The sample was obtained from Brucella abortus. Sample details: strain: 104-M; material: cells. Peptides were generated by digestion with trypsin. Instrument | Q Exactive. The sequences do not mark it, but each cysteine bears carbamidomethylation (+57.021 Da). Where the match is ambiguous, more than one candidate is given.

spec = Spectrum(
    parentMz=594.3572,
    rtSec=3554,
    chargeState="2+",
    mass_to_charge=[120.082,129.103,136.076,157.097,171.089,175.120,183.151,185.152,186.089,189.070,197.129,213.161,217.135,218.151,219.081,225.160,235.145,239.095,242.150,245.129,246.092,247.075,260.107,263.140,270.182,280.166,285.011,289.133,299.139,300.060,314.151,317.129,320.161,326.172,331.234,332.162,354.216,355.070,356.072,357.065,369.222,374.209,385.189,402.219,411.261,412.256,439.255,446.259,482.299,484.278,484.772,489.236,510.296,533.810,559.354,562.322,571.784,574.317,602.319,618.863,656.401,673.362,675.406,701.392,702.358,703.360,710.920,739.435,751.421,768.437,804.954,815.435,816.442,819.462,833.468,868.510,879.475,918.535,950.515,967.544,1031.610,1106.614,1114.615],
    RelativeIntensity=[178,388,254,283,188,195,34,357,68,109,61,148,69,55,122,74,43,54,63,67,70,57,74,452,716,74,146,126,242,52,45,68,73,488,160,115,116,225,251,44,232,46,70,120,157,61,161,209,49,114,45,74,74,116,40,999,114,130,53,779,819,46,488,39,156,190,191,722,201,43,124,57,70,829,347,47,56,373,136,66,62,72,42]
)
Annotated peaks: 218.151 -> y2 +AK | 331.234 -> y3 +I | 446.259 -> y4 +D | 559.354 -> y5 +L | 656.401 -> y6 +P | 819.462 -> y7 +Y | 918.535 -> y8 +V | 1031.610 -> y9 +I | 157.097 -> b2 +GV | 270.182 -> b3 +I | 129.103 -> a2 | 326.172 -> PLD internal | 374.209 -> YPL internal | 439.255 -> PLDI internal | 489.236 -> YPLD internal | 510.296 -> PLDIA internal | 136.076 -> imm Y
Possible peptides: {"GVIVYPLDIAK": 0.99}
Modifications: none
Error: +3.1 ppm
From protein: Hypothetical transporter (BruAb1_1484, Q57C22)
Location: 492-502
Precursor neutral mass: 1186.700 Da
Residues the ladder does not order: G1-V2, A10-K11